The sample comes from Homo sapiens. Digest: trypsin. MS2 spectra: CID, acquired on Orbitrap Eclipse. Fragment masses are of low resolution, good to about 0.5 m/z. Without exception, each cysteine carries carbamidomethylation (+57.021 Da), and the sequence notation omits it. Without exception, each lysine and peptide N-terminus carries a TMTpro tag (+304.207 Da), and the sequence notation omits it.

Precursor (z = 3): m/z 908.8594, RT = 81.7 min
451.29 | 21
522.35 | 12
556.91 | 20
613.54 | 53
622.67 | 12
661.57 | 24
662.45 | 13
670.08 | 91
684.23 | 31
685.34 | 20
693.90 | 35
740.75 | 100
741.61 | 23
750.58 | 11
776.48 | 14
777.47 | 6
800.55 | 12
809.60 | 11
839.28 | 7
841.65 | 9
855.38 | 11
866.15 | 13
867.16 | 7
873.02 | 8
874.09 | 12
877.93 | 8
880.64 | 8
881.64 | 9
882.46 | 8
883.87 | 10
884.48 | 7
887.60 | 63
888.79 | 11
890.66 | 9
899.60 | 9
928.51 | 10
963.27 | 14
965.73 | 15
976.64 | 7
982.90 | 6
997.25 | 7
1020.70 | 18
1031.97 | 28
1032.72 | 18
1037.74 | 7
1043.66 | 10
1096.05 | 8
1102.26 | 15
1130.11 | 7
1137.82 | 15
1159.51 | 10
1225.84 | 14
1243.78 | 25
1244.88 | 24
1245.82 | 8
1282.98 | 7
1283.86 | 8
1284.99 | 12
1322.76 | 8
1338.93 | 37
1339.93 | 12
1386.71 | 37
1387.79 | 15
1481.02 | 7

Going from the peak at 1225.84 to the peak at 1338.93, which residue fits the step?
The residue mass of leucine or isoleucine (L/I) is 113.08, which matches the gap of 113.09.

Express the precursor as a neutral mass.
2723.556 Da; that is (m/z − 1.00728) times 3.

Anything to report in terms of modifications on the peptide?
Yes, oxidation on M12.

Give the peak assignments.
451.29  y1+ +K
522.35  y2+ +A
800.55  y4+ +DY
928.51  y5+ +Q
1043.66  y6+ +D
1386.71  y9+ +PVM[Oxidation]
693.90  y9++
750.58  y10++ +L
556.91  b7++
1225.84  b8+ +L
613.54  b8++
1338.93  b9+ +L
670.08  b9++
841.65  b12++ +PVM[Oxidation]
963.27  b14++ +DQ
1020.70  b15++ +D
1102.26  b16++ +Y
1137.82  b17++ +A
1339.93  b9+ M+1
1387.79  y9+ M+1

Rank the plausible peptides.
RPILQSLLLPVM[Oxidation]DQDYAK, probability 99%